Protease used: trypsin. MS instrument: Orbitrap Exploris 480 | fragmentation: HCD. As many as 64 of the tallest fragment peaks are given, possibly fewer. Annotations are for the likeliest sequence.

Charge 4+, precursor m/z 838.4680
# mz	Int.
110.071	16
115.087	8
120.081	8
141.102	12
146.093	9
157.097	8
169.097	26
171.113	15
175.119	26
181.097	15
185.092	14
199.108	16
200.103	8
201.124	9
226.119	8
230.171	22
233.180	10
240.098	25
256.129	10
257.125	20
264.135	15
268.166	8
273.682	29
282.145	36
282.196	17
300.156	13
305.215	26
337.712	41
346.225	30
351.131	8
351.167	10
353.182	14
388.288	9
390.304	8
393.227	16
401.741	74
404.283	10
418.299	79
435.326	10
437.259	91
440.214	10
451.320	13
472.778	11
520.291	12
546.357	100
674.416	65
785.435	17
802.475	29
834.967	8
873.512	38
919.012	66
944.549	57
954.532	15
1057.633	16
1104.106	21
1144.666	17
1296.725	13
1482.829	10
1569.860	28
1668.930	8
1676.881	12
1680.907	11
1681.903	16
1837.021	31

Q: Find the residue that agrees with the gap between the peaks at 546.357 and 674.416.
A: Observed 128.059, residue mass 128.059, matched to glutamine (Q).

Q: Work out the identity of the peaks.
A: 175.119 = y1, 520.291 = y4, 1296.725 = y8, 1482.829 = y10, 1569.860 = y11, 785.435 = y11++, 1668.930 = y12, 834.967 = y12++, 1837.021 = y14, 919.012 = y14++, 954.532 = y15++, 1104.106 = y18++, 418.299 = b1, 546.357 = b2, 674.416 = b3, 802.475 = b4, 873.512 = b5, 944.549 = b6, 1057.633 = b7, 1144.666 = b8, 390.304 = a1, 141.102 = internal-AP-CO, 157.097 = internal-SP-CO, 169.097 = internal-AP, 171.113 = internal-AV, 181.097 = internal-PT-H2O, 185.092 = internal-SP, 199.108 = internal-PT, 200.103 = internal-QA, 201.124 = internal-LS, 257.125 = internal-QQ, 268.166 = internal-PAV, 282.145 = internal-PTT-H2O, 300.156 = internal-PTT, 305.215 = tag ion

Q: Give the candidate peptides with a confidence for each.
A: {"[+304.2071]-LQQQAALSPTTAPAVSSVSK[+304.2071]QETIMR": 0.99}

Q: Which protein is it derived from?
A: Transcriptional repressor p66-beta (GATAD2B, Q8WXI9), residues 479 to 504.

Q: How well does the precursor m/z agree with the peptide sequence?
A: The error is -2.9 ppm relative to the theoretical m/z of 838.4704.